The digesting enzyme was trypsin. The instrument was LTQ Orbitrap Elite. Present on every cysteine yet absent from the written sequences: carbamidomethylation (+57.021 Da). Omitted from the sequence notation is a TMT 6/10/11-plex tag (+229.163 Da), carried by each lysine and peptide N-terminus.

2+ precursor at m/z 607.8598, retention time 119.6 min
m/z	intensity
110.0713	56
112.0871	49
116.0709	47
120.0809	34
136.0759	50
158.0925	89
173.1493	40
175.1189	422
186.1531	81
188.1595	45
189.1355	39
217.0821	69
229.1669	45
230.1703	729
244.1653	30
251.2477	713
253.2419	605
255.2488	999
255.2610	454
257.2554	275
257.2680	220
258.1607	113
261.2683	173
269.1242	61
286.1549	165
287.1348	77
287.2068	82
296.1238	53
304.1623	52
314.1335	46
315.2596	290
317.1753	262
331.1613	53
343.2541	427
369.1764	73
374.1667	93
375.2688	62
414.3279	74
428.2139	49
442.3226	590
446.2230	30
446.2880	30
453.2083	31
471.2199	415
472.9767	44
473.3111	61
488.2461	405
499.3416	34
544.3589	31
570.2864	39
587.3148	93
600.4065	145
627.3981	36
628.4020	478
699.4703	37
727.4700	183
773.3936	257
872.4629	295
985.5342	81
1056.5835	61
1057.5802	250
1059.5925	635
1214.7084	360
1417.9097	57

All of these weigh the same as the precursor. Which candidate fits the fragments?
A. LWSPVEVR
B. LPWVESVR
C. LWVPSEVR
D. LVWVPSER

D, sequence LVWVPSER. How many b and y ions does each candidate match? 3 for A, 3 for B, 5 for C and 10 for D.

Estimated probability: 99%
Fragment annotation:
m/z 112.09: imm R-NH3
m/z 158.09: y1-NH3
m/z 175.12: y1
m/z 230.17: tag ion
m/z 287.13: y2-NH3
m/z 296.12: int. PSE-H2O
m/z 304.16: y2
m/z 314.13: int. PSE
m/z 315.26: a1
m/z 343.25: b1
m/z 374.17: y3-NH3
m/z 414.33: a2
m/z 442.32: b2
m/z 471.22: y4-NH3
m/z 488.25: y4
m/z 570.29: y5-NH3
m/z 587.31: y5
m/z 600.41: a3
m/z 628.40: b3
m/z 699.47: a4
m/z 727.47: b4
m/z 773.39: y6
m/z 872.46: y7
m/z 1214.71: parent